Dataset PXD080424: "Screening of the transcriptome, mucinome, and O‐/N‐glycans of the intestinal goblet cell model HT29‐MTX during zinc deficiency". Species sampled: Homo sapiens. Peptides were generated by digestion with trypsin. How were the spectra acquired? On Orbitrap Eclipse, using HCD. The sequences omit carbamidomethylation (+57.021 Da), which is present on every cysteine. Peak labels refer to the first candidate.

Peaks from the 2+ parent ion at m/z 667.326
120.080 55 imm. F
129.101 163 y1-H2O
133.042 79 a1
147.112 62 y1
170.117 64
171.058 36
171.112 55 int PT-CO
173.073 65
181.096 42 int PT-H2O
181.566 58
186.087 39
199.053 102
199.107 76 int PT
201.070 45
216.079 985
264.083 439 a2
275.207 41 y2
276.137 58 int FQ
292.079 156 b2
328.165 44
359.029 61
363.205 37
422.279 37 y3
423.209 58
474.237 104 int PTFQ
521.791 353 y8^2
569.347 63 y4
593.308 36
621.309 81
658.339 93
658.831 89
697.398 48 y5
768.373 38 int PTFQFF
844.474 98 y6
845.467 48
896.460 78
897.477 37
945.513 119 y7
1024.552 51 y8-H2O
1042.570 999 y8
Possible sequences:
#1 CMPTFQFFKK: 0.99
Modifications: only the fixed ones
Elemental formula: C63H92N14O14S2
Calculated mass: 1332.6359 Da
Bonds covered: 8 of 9
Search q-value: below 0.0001
Taxon: Homo sapiens